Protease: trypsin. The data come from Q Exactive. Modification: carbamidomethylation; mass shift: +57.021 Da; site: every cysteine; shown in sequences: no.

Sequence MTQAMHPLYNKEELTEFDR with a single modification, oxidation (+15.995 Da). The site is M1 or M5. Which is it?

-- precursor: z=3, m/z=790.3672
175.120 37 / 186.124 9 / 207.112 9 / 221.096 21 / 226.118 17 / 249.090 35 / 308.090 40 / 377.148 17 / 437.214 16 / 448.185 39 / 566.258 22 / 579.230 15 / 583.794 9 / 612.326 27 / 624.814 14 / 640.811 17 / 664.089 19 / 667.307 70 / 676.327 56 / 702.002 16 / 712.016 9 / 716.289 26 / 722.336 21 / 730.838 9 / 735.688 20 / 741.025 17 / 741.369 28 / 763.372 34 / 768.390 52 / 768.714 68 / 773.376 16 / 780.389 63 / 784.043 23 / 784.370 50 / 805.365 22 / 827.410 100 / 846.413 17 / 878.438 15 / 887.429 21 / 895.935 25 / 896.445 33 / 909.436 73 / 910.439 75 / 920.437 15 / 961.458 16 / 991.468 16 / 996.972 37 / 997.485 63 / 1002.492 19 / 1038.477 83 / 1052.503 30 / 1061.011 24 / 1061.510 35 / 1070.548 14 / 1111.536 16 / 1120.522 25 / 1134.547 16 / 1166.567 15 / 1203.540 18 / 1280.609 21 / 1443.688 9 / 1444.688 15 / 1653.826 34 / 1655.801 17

Agreement with b2 at 249.090, b4 at 448.185 and y16++ at 996.972 is found for M1 but not for M5. M1 is the modified position, so the peptide reads M[Oxidation]TQAMHPLYNKEELTEFDR.

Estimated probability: 0.99
Annotated peaks:
175.120 y1
437.214 y3
566.258 y4
667.307 y5
780.389 y6
909.436 y7
1038.477 y8
1166.567 y9
583.794 y9++
1280.609 y10
640.811 y10++
1443.688 y11
722.336 y11++
1653.826 y13
827.410 y13++
895.935 y14++
961.458 y15++
996.972 y16++
1061.011 y17++
1111.536 y18++
249.090 b2
377.148 b3
448.185 b4
579.230 b5
716.289 b6
1203.540 b10
730.838 b12++
763.372 y6-NH3
887.429 y14-NH3++
1052.503 y17-NH3++
221.096 a2
784.370 parent-H2O+++
896.445 y14++ iso1
910.439 y7 iso1
1061.510 y17++ iso1
1444.688 y11 iso1